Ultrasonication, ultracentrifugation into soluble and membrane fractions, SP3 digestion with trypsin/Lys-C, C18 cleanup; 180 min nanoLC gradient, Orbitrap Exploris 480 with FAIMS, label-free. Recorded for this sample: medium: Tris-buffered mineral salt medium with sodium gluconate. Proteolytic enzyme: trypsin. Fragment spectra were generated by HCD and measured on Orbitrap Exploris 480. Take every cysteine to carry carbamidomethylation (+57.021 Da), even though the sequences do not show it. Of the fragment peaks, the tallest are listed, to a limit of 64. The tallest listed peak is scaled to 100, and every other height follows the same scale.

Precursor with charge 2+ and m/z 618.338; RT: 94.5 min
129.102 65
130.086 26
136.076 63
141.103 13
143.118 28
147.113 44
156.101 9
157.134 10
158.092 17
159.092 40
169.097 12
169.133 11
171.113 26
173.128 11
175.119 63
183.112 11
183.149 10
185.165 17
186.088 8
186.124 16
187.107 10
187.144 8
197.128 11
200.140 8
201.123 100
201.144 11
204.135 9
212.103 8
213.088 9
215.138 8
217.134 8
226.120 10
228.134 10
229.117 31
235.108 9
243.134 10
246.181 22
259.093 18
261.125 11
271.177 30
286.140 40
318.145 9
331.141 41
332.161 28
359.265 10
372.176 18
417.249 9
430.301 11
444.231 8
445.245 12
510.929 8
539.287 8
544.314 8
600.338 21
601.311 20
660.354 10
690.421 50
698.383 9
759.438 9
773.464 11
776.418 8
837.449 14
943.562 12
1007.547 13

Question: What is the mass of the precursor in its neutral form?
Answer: 1234.661 Da = 2 × (m/z − 1.00728).

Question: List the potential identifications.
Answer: DIGLM(ox)PYAIVK
Estimated confidence: very high
Lower-ranked matches: none found

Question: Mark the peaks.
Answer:
129.102  y1-18
130.086  y1-17
136.076  immonium Y
147.113  y1
201.123  a2
229.117  b2
246.181  y2
286.140  b3
318.145  internal GLM(ox)
332.161  internal PYA
359.265  y3
430.301  y4
445.245  internal PYAI
544.314  internal PYAIV
690.421  y6
837.449  y7
943.562  y9-64
1007.547  y9

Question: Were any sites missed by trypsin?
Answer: No site was missed.

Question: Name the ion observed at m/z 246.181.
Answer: m/z 246.181 represents y2, namely the last 2 residues (VK), charge 1+.

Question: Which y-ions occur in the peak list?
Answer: y1, y2, y3, y4, y6, y7 and y9.

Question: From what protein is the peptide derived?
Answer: Chaperone protein DnaK (dnaK, O33522), residues 85 to 95.